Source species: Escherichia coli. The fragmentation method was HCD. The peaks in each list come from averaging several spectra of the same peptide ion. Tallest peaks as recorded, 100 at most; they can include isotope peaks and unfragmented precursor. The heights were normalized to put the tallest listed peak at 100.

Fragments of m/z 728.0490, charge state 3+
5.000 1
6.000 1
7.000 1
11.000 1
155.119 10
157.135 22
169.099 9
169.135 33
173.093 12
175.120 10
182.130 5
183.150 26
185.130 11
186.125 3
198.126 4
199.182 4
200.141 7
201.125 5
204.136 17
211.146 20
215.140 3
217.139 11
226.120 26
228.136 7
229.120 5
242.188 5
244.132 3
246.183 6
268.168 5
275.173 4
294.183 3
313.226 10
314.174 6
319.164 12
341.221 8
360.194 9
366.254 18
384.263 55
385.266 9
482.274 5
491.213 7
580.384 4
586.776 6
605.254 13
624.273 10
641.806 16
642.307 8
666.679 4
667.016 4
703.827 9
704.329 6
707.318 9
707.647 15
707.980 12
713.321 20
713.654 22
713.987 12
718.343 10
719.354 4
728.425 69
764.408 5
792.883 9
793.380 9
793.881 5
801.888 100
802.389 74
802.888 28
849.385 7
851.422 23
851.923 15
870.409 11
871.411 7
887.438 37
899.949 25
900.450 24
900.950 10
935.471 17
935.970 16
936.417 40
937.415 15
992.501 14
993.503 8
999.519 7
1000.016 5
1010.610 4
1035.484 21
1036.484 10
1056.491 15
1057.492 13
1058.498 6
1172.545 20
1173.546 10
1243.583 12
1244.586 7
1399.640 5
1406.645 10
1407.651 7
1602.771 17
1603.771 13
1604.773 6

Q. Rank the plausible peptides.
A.
* ALKAPVPVYAHVSMINGDDGK: near certain, 99%

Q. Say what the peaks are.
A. a2 = 157.14, int. AP = 169.10, b2 = 185.13, y2-H2O = 186.13, int. KA = 200.14, y2 = 204.14, int. IN = 228.14, int. LK = 242.19, int. APV = 268.17, int. PVP = 294.18, b3 = 313.23, y3 = 319.16, int. PVY = 360.19, b4-H2O = 366.25, b4 = 384.26, b4 isotope = 385.27, y5 = 491.21, b6 = 580.38, y11 2+ = 586.78, y6 = 605.25, y19 3+ = 666.68, y19 3+ isotope = 667.02, y13 2+ = 703.83, y13 2+ isotope = 704.33, y7 = 718.34, y7 isotope = 719.35, y15-H2O 2+ = 792.88, y15-H2O 2+ isotope = 793.38, y15-H2O 2+ 2nd isotope = 793.88, y15 2+ = 801.89, y15 2+ isotope = 802.39, y15 2+ 2nd isotope = 802.89, y8 = 849.39, y16 2+ = 851.42, y16 2+ isotope = 851.92, y17 2+ = 899.95, y17 2+ isotope = 900.45, y17 2+ 2nd isotope = 900.95, y18 2+ = 935.47, y18 2+ isotope = 935.97, y9 = 936.42, y9 isotope = 937.42, y19 2+ = 999.52, y19 2+ isotope = 1000.02, b10 = 1010.61, y10 = 1035.48, y10 isotope = 1036.48, y11 = 1172.55, y11 isotope = 1173.55, y12 = 1243.58, y12 isotope = 1244.59, y13 = 1406.65, y13 isotope = 1407.65, y15 = 1602.77, y15 isotope = 1603.77, y15 2nd isotope = 1604.77